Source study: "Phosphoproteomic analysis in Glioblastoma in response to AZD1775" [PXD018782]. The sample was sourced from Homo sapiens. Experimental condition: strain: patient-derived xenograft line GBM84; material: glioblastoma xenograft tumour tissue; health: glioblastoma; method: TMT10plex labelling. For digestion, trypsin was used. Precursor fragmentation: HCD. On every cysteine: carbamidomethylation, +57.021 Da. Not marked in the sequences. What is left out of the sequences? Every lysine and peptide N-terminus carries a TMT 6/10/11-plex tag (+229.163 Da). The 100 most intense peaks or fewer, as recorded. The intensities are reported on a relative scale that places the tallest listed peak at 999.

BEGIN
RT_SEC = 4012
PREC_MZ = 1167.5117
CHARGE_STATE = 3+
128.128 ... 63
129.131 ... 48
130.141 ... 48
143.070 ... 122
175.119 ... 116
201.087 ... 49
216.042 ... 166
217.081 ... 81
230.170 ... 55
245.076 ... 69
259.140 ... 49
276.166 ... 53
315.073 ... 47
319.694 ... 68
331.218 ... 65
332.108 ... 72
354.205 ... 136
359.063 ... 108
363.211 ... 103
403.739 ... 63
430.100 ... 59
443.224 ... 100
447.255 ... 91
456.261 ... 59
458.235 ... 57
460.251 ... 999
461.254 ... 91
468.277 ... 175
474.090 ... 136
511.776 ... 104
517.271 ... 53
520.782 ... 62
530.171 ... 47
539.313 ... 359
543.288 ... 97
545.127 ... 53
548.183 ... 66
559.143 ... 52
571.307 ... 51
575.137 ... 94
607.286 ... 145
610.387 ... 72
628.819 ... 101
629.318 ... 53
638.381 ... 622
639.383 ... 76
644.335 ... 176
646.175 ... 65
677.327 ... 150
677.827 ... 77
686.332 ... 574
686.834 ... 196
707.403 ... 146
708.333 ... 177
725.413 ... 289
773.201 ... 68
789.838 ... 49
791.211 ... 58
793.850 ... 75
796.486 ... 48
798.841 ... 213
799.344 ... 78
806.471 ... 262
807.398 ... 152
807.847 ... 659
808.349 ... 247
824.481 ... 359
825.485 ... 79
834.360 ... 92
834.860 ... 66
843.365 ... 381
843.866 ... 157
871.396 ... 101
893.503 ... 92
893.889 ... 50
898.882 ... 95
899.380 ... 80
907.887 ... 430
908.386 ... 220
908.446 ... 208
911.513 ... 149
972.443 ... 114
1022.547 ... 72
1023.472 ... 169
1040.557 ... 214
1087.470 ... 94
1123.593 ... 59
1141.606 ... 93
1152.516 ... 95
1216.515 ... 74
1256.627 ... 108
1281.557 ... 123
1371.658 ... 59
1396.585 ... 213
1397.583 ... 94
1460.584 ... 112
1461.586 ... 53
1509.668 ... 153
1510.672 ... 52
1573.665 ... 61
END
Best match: THAVSVSETDDY[Phospho]AEIIDEEDTYTM[Oxidation]PSTR
Certainty: 99%
Modifications: phosphorylation on Y12 and oxidation on M24
Elemental formula: C141[13C]4H224N34[15N]O61PS
Explained intensity: 95%
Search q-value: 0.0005
From protein: Focal adhesion kinase 1 (PTK2, Q05397)
Organism: Homo sapiens
Observed mass: 3499.513 Da
Assigned peaks: 460.25 -> y(4) | 807.85 -> b(12)++ | 638.38 -> b(4) | 686.33 -> b(11)++ | 907.89 -> b(14)++ | 843.37 -> b(13)++ | 539.31 -> b(3) | 824.48 -> b(6) | 725.41 -> b(5) | 806.47 -> b(6)-H2O | 808.35 -> b(12)++ isotope | 908.39 -> b(14)++ isotope | 1040.56 -> b(8) | 798.84 -> b(12)-H2O++ | 1396.59 -> y(12)-CH4SO | 908.45 -> y(8)-CH4SO | 686.83 -> b(11)++ isotope | 708.33 -> y(6) | 644.34 -> y(6)-CH4SO | 468.28 -> b(2) | 1023.47 -> y(9)-CH4SO | 216.04 -> Y(ph) immonium | 843.87 -> b(13)++ isotope | 1509.67 -> y(13)-CH4SO | 807.40 -> y(7)-CH4SO | 677.33 -> b(11)-H2O++ | 911.51 -> b(7) | 707.40 -> b(5)-H2O | 607.29 -> y(5) | 474.09 -> int. DDY[Phospho] | 354.21 -> b(5)-H2O++ | 1281.56 -> y(11)-CH4SO | 175.12 -> y(1) | 972.44 -> y(8) | 1460.58 -> y(12) | 1256.63 -> b(10) | 359.06 -> int. DY[Phospho] | 511.78 -> b(8)-H2O++ | 363.21 -> b(5)++ | 628.82 -> b(10)++ | 871.40 -> y(7) | 443.22 -> y(4)-NH3 | 543.29 -> y(5)-CH4SO | 1152.52 -> y(10)-CH4SO | 898.88 -> b(14)-H2O++ | 575.14 -> int. TDDY[Phospho] | 1087.47 -> y(9) | 1397.58 -> y(12)-CH4SO isotope | 1141.61 -> b(9) | 893.50 -> b(7)-H2O | 834.36 -> b(13)-H2O++ | 461.25 -> y(4) isotope | 447.26 -> b(7)-H2O++ | 217.08 -> int. SE | 899.38 -> b(14)-H2O++ isotope | 825.49 -> b(6) isotope | 799.34 -> b(12)-H2O++ isotope | 677.83 -> b(11)-H2O++ isotope | 639.38 -> b(4) isotope | 1216.52 -> y(10) | 332.11 -> int. TDD | 1022.55 -> b(8)-H2O | 610.39 -> a(4) | 245.08 -> int. DE | 319.69 -> b(4)++ | 834.86 -> b(13)-H2O++ isotope | 331.22 -> b(1) | 403.74 -> b(6)-H2O++ | 128.13 -> tag reporter | 520.78 -> b(8)++ | 1573.67 -> y(13) | 456.26 -> b(7)++ | 1371.66 -> b(11) | 1123.59 -> b(9)-H2O | 430.10 -> int. DY[Phospho]A | 230.17 -> tag ion | 629.32 -> b(10)++ isotope | 545.13 -> int. DDY[Phospho]A | 276.17 -> y(2) | 1461.59 -> y(12) isotope | 1510.67 -> y(13)-CH4SO isotope | 559.14 -> int. DY[Phospho]AE | 571.31 -> b(9)++ | 201.09 -> int. AE | 259.14 -> y(2)-NH3 | 796.49 -> a(6) | 130.14 -> tag reporter | 129.13 -> tag reporter | 315.07 -> int. Y[Phospho]A